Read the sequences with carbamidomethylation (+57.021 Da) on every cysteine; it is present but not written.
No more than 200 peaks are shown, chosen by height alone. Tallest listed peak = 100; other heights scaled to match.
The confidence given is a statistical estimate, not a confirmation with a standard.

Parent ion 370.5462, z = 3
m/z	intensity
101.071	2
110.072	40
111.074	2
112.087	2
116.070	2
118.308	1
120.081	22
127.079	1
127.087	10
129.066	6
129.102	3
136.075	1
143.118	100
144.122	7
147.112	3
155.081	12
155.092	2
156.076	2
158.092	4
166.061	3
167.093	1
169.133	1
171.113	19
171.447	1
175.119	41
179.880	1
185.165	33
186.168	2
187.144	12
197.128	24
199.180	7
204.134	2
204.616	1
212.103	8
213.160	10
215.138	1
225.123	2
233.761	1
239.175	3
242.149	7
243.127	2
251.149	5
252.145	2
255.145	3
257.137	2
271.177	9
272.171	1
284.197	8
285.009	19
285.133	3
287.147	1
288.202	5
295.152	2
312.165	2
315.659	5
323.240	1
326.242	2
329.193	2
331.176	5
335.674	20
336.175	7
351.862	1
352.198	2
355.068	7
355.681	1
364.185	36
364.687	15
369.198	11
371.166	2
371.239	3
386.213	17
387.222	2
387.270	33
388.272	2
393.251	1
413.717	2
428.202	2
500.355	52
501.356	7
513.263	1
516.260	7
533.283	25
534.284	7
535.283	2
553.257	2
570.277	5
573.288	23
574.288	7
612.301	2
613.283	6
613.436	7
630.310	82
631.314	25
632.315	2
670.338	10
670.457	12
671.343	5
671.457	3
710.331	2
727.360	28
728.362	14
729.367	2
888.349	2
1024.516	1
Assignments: 175.119 -> y1; 573.288 -> y5; 287.147 -> y5++; 630.310 -> y6; 315.659 -> y6++; 727.360 -> y7; 364.185 -> y7++; 413.717 -> y8++; 171.113 -> b2; 284.197 -> b3; 158.092 -> y1-NH3; 295.152 -> y2-NH3; 613.283 -> y6-NH3; 710.331 -> y7-NH3; 143.118 -> a2; 127.087 -> internal PG-CO; 155.081 -> internal PG; 169.133 -> internal VP-CO; 185.165 -> internal LV-CO; 197.128 -> internal VP; 212.103 -> internal PGG; 213.160 -> internal LV; 326.242 -> internal ILV; 110.072 -> imm. H; 112.087 -> imm. R-NH3; 120.081 -> imm. F; 111.074 -> imm. H iso1; 144.122 -> a2 iso1; 186.168 -> internal LV-CO iso1; 364.687 -> y7++ iso1; 574.288 -> y5 iso1; 631.314 -> y6 iso1; 632.315 -> y6 iso2; 728.362 -> y7 iso1; 729.367 -> y7 iso2
ID: GILVPGGFGHR [very high, 99%]
Modified residues: none | Precursor error: +2.3 ppm | Bond coverage: 6 of 10 | Neutral mass: 1108.617 Da

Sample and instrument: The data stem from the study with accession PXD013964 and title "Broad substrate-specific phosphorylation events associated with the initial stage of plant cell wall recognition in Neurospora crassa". The sample analysed here came from Neurospora crassa. Conditions of this sample: strain: FGSC 2489; genotype: wild type; medium: Vogel's salts, pre-grown on 2% sucrose; treatment: glucomannodextrins; dose: 2 mM; time: 2 minute. Proteolytic enzyme: trypsin. Instrument used: Q Exactive.